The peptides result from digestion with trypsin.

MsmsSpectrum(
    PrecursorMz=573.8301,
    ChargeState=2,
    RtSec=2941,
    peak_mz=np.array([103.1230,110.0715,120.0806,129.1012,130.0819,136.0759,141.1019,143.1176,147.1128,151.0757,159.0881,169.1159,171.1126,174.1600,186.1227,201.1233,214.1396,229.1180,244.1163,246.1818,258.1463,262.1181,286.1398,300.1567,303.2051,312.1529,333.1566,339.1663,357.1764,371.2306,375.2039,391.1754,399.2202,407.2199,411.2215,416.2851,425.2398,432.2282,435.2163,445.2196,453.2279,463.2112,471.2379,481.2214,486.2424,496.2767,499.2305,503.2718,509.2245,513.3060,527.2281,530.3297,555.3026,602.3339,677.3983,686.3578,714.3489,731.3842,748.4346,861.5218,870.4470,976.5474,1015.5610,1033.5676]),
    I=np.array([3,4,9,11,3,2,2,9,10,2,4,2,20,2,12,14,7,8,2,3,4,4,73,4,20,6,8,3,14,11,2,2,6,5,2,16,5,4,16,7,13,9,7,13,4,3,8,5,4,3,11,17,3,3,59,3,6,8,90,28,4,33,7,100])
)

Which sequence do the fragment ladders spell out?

The 2+ precursor at m/z 573.8301 corresponds to a neutral mass of 1145.646 Da.

y ions, from the C-terminus, starting at water plus a proton (19.018):
y1 147.1128: +128.0950 = K
y2 246.1818: +99.0690 = V
y3 303.2051: +57.0233 = G
y4 416.2851: +113.0800 = L/I
y5 530.3297: +114.0446 = N
y6 677.3983: +147.0686 = F
y7 748.4346: +71.0363 = A
y8 861.5218: +113.0872 = L/I
y9 976.5474: +115.0256 = D
y10 1033.5676: +57.0202 = G
The last y ion falls 113.09 short of MH+, which corresponds to L/I

For the b series, read from the N-terminus and start from a proton (1.007):
b2 171.1126: +170.1053 = a gap consistent with A + V, or G + L/I
b3 286.1398: +115.0272 = D
b4 399.2202: +113.0804 = L/I

Peptide matched to the spectrum: IGDLAFNLGVK, computed mass 1145.644 Da. Note that the steps do not separate L from I.

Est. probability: 0.99
Peak assignments: imm F (120.08), y1-H2O (129.10), a2 (143.12), y1 (147.11), b2 (171.11), DL-CO internal (201.12), DL internal (229.12), y2 (246.18), a3 (258.15), FN internal (262.12), b3 (286.14), DLA internal (300.16), y3 (303.21), AFN internal (333.16), GDLA internal (357.18), a4 (371.23), FNL internal (375.20), b4 (399.22), y4 (416.29), y5-NH3 (513.31), y5 (530.33), y6 (677.40), b7-NH3 (714.35), y7 (748.43), y8 (861.52), y9 (976.55), y10-H2O (1015.56), y10 (1033.57)